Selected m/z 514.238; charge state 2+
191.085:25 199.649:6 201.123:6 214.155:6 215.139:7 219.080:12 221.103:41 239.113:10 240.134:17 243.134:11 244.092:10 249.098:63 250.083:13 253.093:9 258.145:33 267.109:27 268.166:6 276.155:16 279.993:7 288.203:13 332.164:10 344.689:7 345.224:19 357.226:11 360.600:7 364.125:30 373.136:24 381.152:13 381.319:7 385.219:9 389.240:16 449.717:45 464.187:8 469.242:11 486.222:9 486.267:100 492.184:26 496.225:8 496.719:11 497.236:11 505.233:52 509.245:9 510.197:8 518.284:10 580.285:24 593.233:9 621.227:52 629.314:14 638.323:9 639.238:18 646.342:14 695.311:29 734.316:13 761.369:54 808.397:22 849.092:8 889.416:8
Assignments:
mz,ion
276.155,y_2 +EK
389.240,y_3 +L
518.284,y_4 +E
646.342,y_5 +Q
761.369,y_6 +D
449.717,y_7++ +H
267.109,b_2 +EH
510.197,b_4 +DQ
639.238,b_5 +E
258.145,y_2-H2O
629.314,y_5-NH3
249.098,b_2-H2O
364.125,b_3-H2O
492.184,b_4-H2O
621.227,b_5-H2O
734.316,b_6-H2O
239.113,a_2
505.233,precursor-H2O++
215.139,internal EL-CO
243.134,internal EL
244.092,internal DQ
253.093,internal HD
373.136,internal DQE
381.152,internal HDQ
486.222,internal DQEL
Leading candidate: EHDQELEK
Confidence: 99%
Modifications: none | Chemical formula: C42H66N12O18 | Calculated monoisotopic mass: 1026.4618 Da | Intensity explained: 54% | Bond coverage: 6 of 7 | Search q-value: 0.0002 | Protein match: Ferrous iron transport protein B (feoB-1, Q8KBP3) | Location: 229-236 | Species: Chlorobaculum tepidum | Specificity: one end was not made by the enzyme | Residues whose order the peaks leave open: E7-K8

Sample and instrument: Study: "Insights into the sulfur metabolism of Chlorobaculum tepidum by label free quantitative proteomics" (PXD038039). Sample source (organism): Chlorobaculum tepidum TLS. Sample details: material: whole cell lysate; time: 40 hours post incubation. Protease used: trypsin. The peptide ions were fragmented by HCD.